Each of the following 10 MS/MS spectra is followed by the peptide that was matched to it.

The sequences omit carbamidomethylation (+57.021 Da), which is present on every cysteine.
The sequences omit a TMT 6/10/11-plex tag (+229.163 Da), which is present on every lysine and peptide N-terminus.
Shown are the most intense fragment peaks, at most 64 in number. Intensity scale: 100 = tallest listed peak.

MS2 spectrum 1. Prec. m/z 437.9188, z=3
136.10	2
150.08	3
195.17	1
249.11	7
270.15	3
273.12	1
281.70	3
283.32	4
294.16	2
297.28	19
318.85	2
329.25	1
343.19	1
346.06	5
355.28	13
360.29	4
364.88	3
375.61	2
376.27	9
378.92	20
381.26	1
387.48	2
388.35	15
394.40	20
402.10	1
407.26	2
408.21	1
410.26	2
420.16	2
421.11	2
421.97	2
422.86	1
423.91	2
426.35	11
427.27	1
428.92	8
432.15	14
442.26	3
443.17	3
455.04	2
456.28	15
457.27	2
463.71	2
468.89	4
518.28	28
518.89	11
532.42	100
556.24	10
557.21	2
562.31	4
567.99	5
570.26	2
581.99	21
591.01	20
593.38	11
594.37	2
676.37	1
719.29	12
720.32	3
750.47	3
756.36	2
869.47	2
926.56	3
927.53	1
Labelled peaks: 150.08 [y1], 249.11 [y2], 556.24 [y5], 719.29 [y6], 360.29 [y6(2+)], 428.92 [y7(2+)], 456.28 [b2], 593.38 [b3], 297.28 [b3(2+)], 378.92 [b4(2+)], 869.47 [b5], 926.56 [b6], 532.42 [b7(2+)], 355.28 [b7(3+)], 581.99 [b8(2+)], 388.35 [b8(3+)], 426.35 [b5-H2O(2+)], 432.15 [prec-H2O(3+)], 457.27 [b2+i], 557.21 [y5+i], 594.37 [b3+i], 720.32 [y6+i], 927.53 [b6+i]
Match: LLHYLGHVM (99%)
Modifications: only the fixed ones; Chemical formula: C59[13C]4H99N14[15N]O13S; Cleavages seen: 7 of 8; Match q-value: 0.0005; Protein match: Pyruvate carboxylase, mitochondrial (Pc, P52873); Taxon: Rattus norvegicus

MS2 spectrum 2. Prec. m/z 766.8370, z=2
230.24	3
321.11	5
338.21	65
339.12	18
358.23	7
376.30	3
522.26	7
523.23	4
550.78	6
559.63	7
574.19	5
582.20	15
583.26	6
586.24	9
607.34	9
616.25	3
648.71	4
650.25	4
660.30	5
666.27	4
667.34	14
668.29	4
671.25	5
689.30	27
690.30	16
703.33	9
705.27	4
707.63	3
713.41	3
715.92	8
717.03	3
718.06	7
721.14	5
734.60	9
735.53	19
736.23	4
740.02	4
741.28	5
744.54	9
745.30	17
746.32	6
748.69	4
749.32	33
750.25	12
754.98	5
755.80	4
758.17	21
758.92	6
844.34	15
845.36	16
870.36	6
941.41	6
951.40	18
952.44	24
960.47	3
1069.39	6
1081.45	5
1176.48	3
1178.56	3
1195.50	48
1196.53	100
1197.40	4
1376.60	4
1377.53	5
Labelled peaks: 338.21 [y2], 582.20 [y4], 844.34 [y6], 358.23 [b1], 574.19 [b3], 689.30 [b4], 951.40 [b6], 1195.50 [b8], 321.11 [y2-NH3], 941.41 [y7-H2O], 671.25 [b4-H2O], 1178.56 [b8-NH3], 583.26 [y4+i], 690.30 [b4+i]
Match: QSEDFDEDYR (98%)
Modifications: only the fixed ones; Chemical formula: C62[13C]4H94N15[15N]O26; Cleavages seen: 5 of 9; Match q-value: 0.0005

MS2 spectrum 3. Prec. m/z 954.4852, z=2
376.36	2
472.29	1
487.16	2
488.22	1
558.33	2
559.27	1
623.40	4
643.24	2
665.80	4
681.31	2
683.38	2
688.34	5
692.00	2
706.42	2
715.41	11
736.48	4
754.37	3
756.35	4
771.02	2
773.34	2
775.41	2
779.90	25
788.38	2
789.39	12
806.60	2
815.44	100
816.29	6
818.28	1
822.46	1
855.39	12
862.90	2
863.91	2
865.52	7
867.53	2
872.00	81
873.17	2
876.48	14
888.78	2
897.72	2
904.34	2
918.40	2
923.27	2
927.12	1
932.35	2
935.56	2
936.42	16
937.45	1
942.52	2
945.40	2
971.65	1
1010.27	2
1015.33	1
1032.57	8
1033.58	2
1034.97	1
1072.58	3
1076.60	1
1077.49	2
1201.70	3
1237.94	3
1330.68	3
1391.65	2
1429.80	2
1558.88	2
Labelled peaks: 1032.57 [y9], 688.34 [b4], 775.41 [b5], 876.48 [b6], 1072.58 [b8], 1201.70 [b9], 1330.68 [b10], 1429.80 [b11], 1033.58 [y9+i]
Match: EISESTPVEEVEALF (90%)
Modifications: only the fixed ones; Chemical formula: C82[13C]4H135N16[15N]O31; Cleavages seen: 7 of 14; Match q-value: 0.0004; Protein match: La ribonucleoprotein 4B (Larp4b, A0A8I6AUI4); Taxon: Rattus norvegicus

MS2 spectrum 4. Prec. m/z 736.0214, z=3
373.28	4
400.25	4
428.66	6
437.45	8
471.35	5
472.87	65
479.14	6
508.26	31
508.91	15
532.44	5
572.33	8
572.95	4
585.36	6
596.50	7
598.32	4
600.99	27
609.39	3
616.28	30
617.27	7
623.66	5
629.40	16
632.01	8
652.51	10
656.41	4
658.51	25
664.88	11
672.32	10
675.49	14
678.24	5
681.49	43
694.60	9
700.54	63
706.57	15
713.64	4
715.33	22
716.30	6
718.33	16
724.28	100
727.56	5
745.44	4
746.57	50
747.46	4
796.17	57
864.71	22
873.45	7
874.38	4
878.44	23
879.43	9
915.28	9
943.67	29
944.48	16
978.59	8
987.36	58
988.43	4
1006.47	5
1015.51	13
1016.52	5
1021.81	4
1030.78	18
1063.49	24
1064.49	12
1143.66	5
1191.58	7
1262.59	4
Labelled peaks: 479.14 [y6], 616.28 [y7], 715.33 [y8], 878.44 [y9], 1006.47 [y10], 1063.49 [y11], 532.44 [y11(2+)], 1191.58 [y12], 596.50 [y12(2+)], 1262.59 [y13], 632.01 [y13(2+)], 400.25 [b2], 471.35 [b3], 585.36 [b4], 745.44 [b5], 873.45 [b6], 437.45 [b6(2+)], 472.87 [b7(2+)], 1015.51 [b8], 508.26 [b8(2+)], 1143.66 [b9], 600.99 [b10(2+)], 664.88 [b11(2+)], 746.57 [b12(2+)], 796.17 [b13(2+)], 864.71 [b14(2+)], 915.28 [b15(2+)], 943.67 [b16(2+)], 987.36 [b17(2+)], 1030.78 [b18(2+)], 598.32 [y7-H2O], 617.27 [y7+i], 716.30 [y8+i], 874.38 [b6+i], 879.43 [y9+i], 1016.52 [b8+i], 1064.49 [y11+i]
Match: AVANCQAAQGQYVHTGSSGA (99%)
Modifications: only the fixed ones; Chemical formula: C88[13C]4H145N28[15N]O32S; Cleavages seen: 17 of 19; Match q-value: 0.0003; Protein match: Fructose-bisphosphate aldolase B (Aldob, P00884); Taxon: Rattus norvegicus

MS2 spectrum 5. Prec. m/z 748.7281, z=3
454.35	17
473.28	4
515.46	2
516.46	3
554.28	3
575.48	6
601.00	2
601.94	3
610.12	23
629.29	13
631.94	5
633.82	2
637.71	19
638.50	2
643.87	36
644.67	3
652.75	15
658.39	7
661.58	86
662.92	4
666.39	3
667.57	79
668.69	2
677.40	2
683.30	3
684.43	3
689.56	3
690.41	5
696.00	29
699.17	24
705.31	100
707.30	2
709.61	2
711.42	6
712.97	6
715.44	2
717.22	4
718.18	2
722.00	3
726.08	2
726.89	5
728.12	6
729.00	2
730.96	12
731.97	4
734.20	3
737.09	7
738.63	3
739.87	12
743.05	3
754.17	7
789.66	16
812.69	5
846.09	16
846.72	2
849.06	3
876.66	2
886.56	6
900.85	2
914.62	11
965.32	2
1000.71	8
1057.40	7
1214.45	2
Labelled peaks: 554.28 [y5], 726.89 [y13(2+)], 454.35 [b5(2+)], 631.94 [b8(2+)], 789.66 [b11(2+)], 846.09 [b12(2+)], 914.62 [b13(2+)], 610.12 [b13(3+)], 643.87 [b14(3+)], 705.31 [b16(3+)], 667.57 [y6 or b15(3+)]
Match: RYNEDLELEDAIHTAIL (99%)
Modifications: only the fixed ones; Chemical formula: C96[13C]4H159N24[15N]O33; Cleavages seen: 8 of 16; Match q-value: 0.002; Protein match: Proteasome subunit alpha type-2 (Psma2, P17220); Taxon: Rattus norvegicus

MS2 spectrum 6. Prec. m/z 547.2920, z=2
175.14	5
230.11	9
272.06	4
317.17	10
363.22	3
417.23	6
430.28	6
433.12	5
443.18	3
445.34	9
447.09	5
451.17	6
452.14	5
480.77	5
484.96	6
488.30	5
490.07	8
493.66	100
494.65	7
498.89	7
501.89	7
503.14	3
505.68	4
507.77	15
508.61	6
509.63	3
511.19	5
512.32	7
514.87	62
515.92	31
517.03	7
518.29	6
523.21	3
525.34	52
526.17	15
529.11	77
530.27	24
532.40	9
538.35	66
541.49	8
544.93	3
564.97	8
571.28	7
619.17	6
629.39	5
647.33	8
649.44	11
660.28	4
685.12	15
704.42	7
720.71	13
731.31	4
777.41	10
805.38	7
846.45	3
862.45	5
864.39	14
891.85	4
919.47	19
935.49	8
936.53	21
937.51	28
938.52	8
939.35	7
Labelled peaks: 175.14 [y1], 649.44 [y7], 777.41 [y9], 317.17 [b1], 445.34 [b3], 647.33 [b5], 704.42 [b6], 805.38 [b7], 862.45 [b8], 919.47 [b9], 430.28 [y5-NH3], 629.39 [b5-H2O], 417.23 [a3], 518.29 [a4], 538.35 [prec-H2O(2+)]
Match: SGATTGTGGR (99%)
Modifications: only the fixed ones; Chemical formula: C40[13C]4H77N14[15N]O17; Cleavages seen: 7 of 9; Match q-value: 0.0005; Protein match: Phosphoribosylformylglycinamidine synthase (Pfas, D4AB17); Taxon: Rattus norvegicus

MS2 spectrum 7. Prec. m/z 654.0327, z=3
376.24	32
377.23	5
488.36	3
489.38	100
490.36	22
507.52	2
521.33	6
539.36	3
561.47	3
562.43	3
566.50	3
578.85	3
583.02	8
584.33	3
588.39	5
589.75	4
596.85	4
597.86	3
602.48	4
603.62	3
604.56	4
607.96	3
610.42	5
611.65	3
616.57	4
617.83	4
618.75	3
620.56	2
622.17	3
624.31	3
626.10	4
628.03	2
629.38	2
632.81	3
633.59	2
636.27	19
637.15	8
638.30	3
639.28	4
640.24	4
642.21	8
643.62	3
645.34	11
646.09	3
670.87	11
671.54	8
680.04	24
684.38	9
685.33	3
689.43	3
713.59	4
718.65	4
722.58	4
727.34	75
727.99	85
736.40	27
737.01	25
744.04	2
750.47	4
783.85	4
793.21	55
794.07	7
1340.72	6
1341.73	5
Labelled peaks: 376.24 [y1], 489.38 [y2], 602.48 [y3], 689.43 [y4], 684.38 [b4], 578.85 [b8(2+)], 636.27 [b9(2+)], 680.04 [b10(2+)], 736.40 [b11(2+)], 793.21 [b12(2+)], 670.87 [b10-H2O(2+)], 727.34 [b11-H2O(2+)], 377.23 [y1+i], 490.36 [y2+i], 685.33 [b4+i]
Match: GYAYPFLDDSIIK (99%)
Modifications: only the fixed ones; Chemical formula: C88[13C]8H144N16[15N]2O25; Cleavages seen: 6 of 12; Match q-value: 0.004; Protein match: Flavin-containing monooxygenase 3 (Fmo3, Q9EQ76); Taxon: Rattus norvegicus

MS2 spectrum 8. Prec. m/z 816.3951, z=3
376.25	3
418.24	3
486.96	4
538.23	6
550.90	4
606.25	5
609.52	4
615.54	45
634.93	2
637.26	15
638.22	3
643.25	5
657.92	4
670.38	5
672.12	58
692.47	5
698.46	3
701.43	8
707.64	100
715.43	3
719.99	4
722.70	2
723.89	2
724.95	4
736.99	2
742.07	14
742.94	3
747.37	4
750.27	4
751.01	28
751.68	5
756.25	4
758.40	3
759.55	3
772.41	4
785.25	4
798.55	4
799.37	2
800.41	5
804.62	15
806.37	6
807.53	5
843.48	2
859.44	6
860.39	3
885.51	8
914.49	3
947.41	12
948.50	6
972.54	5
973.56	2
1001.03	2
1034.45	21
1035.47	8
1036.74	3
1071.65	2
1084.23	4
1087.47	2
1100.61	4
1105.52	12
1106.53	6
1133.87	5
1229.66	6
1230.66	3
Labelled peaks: 418.24 [y3], 606.25 [y5], 947.41 [y8], 1034.45 [y9], 1105.52 [y10], 972.54 [b7], 1100.61 [b8], 1229.66 [b9], 615.54 [b9(2+)], 672.12 [b10(2+)], 707.64 [b11(2+)], 751.01 [b12(2+)], 742.07 [b12-H2O(2+)], 948.50 [y8+i], 973.56 [b7+i], 1035.47 [y9+i], 1106.53 [y10+i], 1230.66 [b9+i]
Match: NADLSELQEIASEPDSTHVY (90%)
Modifications: only the fixed ones; Chemical formula: C102[13C]4H164N25[15N]O40; Cleavages seen: 8 of 19; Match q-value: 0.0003

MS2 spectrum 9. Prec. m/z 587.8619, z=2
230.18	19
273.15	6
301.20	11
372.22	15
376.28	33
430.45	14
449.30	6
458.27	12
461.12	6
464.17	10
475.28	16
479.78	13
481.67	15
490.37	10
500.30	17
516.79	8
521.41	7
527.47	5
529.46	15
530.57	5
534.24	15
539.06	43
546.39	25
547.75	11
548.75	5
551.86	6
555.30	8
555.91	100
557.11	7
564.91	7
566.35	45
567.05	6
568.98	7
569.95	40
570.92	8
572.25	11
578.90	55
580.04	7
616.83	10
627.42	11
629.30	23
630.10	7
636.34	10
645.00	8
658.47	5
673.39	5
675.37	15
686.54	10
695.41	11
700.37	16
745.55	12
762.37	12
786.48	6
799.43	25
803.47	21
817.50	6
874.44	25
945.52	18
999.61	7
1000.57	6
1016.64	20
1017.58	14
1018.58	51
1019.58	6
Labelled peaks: 376.28 [y1], 475.28 [y2], 546.39 [y3], 675.37 [y4], 803.47 [y5], 874.44 [y6], 301.20 [b1], 372.22 [b2], 500.30 [b3], 629.30 [b4], 700.37 [b5], 799.43 [b6], 458.27 [y2-NH3], 658.47 [y4-NH3], 786.48 [y5-NH3], 273.15 [a1], 578.90 [prec-H2O(2+)], 630.10 [b4+i]
Match: AAQEAVK (99%)
Modifications: only the fixed ones; Chemical formula: C46[13C]8H93N11[15N]2O15; Cleavages seen: 6 of 6; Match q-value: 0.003

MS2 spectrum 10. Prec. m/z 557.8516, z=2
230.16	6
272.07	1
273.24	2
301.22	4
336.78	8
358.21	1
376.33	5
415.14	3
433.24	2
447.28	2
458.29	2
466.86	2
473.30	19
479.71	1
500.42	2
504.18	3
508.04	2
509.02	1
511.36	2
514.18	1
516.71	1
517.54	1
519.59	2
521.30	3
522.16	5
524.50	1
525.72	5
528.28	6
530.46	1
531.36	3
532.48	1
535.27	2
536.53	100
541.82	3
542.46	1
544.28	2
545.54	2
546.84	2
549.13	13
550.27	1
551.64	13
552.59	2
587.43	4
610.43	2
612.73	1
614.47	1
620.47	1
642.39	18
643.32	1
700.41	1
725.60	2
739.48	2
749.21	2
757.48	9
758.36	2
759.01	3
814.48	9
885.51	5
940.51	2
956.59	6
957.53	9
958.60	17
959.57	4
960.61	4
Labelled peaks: 376.33 [y1], 473.30 [y2], 587.43 [y3], 757.48 [y5], 814.48 [y6], 301.22 [b1], 415.14 [b3], 528.28 [b4], 642.39 [b5], 500.42 [a4], 549.13 [prec-H2O(2+)], 643.32 [b5+i], 758.36 [y5+i]
Match: AGGLNPK (99%)
Modifications: only the fixed ones; Chemical formula: C44[13C]8H89N11[15N]2O13; Cleavages seen: 6 of 6; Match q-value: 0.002; Protein match: Purine nucleoside phosphorylase (Pnp, P85973); Taxon: Rattus norvegicus

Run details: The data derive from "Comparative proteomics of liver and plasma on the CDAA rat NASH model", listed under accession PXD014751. Origin (species): Rattus norvegicus. Recorded for this sample: strain: Han Wistar (RjHan:WI); time: 12 weeks on diet; diet: CDAA and CSAA animals mixed in one TMT plex. The digestion used trypsin. Precursors were fragmented using CID; instrument: Orbitrap Fusion Lumos. Fragment m/z values are accurate only to about 0.5.